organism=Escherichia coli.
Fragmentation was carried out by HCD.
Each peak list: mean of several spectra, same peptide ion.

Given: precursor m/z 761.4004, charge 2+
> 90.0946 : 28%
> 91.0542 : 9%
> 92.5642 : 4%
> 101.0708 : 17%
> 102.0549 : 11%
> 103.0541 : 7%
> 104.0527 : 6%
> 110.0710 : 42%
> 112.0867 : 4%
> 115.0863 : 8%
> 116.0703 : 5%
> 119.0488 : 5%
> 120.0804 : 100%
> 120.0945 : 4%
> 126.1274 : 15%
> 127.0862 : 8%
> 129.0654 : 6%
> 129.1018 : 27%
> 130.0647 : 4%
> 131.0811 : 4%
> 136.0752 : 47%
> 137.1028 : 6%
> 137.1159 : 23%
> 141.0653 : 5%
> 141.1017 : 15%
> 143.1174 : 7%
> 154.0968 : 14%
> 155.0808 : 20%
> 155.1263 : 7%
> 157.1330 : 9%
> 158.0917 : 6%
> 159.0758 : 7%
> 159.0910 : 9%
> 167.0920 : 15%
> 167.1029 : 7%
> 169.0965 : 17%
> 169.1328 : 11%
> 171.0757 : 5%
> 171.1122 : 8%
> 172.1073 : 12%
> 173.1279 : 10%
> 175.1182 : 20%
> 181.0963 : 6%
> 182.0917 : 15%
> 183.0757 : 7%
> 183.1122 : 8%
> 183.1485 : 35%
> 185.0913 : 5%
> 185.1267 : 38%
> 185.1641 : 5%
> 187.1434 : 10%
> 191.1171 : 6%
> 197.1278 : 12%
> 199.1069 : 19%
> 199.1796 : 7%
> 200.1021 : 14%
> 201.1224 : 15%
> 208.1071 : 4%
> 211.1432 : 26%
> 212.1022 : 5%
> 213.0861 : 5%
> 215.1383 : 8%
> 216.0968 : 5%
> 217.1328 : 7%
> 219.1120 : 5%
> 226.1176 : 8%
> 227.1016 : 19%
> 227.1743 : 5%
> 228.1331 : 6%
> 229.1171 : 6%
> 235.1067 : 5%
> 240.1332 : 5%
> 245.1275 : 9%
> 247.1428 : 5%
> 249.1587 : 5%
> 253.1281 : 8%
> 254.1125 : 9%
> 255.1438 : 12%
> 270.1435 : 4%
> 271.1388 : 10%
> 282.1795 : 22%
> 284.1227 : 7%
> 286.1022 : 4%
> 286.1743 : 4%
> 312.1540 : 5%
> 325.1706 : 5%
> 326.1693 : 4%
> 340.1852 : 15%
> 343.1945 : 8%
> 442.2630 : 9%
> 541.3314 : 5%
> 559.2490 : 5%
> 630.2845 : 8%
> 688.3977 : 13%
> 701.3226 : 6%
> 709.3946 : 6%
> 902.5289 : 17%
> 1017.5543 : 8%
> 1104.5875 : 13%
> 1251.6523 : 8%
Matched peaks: 101.07 = a1 | 120.08 = immonium F | 172.11 = a2 | 182.09 = b2-H2O | 183.08 = b2-NH3 | 185.13 = y1 | 200.10 = b2 | 253.13 = b3-H2O | 254.11 = b3-NH3 | 271.14 = b3 | 286.17 = y2 | 326.17 = y3-NH3 | 343.19 = y3 | 442.26 = y4 | 541.33 = y5 | 688.40 = y6 | 902.53 = y8 | 1017.55 = y9 | 1104.59 = y10 | 1251.65 = y11
Ranking:
- QAAFSDTIFVVGTR(+10.01) (firm)
Modified residues: a heavy SILAC label on R14
Calculated mass: 1520.7863 Da
Intensity explained: 28%
Bond coverage: 11 of 13
From protein: Glutamate/aspartate import solute-binding protein (gltI, P37902)
Residues: 123-136